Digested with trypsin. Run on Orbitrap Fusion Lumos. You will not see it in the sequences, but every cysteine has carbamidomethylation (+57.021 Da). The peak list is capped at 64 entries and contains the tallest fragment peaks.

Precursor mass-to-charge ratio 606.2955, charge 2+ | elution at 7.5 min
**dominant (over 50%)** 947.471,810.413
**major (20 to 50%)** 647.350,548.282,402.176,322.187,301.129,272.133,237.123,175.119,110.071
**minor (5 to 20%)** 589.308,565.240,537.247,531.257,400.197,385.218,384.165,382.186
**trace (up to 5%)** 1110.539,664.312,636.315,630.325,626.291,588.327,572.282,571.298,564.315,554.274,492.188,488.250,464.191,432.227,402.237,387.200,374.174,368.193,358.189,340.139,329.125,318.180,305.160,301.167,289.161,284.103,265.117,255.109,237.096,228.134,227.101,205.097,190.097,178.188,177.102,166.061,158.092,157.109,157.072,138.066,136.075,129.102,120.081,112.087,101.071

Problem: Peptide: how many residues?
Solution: It has 9 residues.

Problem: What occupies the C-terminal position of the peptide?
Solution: Arginine, i.e. R.

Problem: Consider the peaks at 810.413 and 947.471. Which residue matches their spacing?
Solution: The two peaks differ by 137.058; this matches histidine (H), residue mass 137.059.

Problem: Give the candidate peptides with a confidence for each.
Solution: TYHYVPEFR (99%)

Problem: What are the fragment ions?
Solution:
110.071 → imm H
112.087 → imm R-NH3
120.081 → imm F
136.075 → imm Y
157.109 → y1-H2O
158.092 → y1-NH3
175.119 → y1
227.101 → int PE
237.123 → a2
265.117 → b2
301.129 → int YH
305.160 → y2-NH3
322.187 → y2
384.165 → b3-H2O
400.197 → int HYV
402.176 → b3
464.191 → int YHY
531.257 → y4-NH3
537.247 → a4
548.282 → y4
565.240 → b4
630.325 → y5-NH3
636.315 → a5
647.350 → y5
664.312 → b5
810.413 → y6
947.471 → y7
1110.539 → y8

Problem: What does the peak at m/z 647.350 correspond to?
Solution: The ion y5 accounts for m/z 647.350: the last 5 residues (VPEFR), charge 1+.

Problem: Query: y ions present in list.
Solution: y1, y2, y4, y5, y6, y7 and y8.